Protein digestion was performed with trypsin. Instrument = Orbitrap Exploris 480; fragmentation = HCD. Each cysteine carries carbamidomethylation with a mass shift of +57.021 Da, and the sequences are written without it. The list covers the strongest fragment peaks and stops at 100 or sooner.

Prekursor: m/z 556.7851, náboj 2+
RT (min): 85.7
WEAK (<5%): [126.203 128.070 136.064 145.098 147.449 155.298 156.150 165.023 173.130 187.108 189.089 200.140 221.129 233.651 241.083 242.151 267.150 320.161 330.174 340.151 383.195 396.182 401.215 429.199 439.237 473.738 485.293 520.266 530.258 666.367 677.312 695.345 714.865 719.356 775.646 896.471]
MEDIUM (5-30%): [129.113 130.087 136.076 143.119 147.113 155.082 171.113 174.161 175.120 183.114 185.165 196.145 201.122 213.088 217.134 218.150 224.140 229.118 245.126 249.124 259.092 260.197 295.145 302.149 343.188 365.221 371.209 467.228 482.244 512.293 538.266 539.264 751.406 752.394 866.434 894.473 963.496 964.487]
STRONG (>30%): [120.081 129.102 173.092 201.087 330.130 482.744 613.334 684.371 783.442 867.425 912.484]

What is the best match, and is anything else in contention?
{"AEEVATFFAK": "99%"}

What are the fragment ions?
120.081,Imm-F
129.102,y1-H2O
130.087,y1-NH3
143.119,internal VA-CO
147.113,y1
171.113,internal VA
173.092,a2
200.140,y2-H2O
201.087,b2
201.122,y2-NH3
218.150,y2
221.129,internal TF-CO
229.118,internal EV
241.083,internal EE-H2O
249.124,internal TF
259.092,internal EE
267.150,internal FF-CO
295.145,internal FF
302.149,internal ATF-H2O
320.161,internal ATF
330.130,b3
365.221,y3
429.199,b4
467.228,internal ATFF
613.334,y5
666.367,y6-H2O
684.371,y6
783.442,y7
894.473,y8-H2O
912.484,y8

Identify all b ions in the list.
b2, b3 and b4.